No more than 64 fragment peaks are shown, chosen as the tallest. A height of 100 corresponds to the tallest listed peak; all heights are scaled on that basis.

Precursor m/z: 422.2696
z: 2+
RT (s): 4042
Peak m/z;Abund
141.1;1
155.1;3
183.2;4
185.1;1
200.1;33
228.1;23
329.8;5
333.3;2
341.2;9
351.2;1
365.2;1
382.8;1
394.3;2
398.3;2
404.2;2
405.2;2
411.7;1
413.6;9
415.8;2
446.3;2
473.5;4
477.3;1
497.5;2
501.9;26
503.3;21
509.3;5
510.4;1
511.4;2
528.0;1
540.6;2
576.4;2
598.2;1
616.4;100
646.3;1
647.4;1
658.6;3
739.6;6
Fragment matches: y5 = 503.3 | y6 +L = 616.4 | b2 +NI = 228.1 | b3 +L = 341.2 | a2 = 200.1 | precursor-H2O(2+) = 413.6
Best candidate: NILGLSVK (99%)
Modified residues: none | Precursor mass error: +2.5 ppm | Explained intensity: 69% | Bonds covered: 2 of 7 | Protein: Bleomycin resistance protein (NWMN_2420, A0A0H3KF41) | Location: 30-37 | Species: Staphylococcus aureus | Stretches of unproven order: N1-I2, G4-K8

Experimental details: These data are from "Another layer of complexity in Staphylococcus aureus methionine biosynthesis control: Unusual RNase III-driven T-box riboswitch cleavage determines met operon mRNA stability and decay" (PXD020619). The sample analysed here came from Staphylococcus aureus subsp. aureus str. Newman. Experimental condition: strain: Newman; material: cells; medium: chemically defined medium without methionine; treatment: methionine addition after methionine deprivation; dose: 10 mM methionine; time: 240 min after methionine addition; method: Orbitrap Elite, label-free. Proteins were digested with trypsin. Peptide fragmentation: CID. Fragment m/z values are accurate only to about 0.5.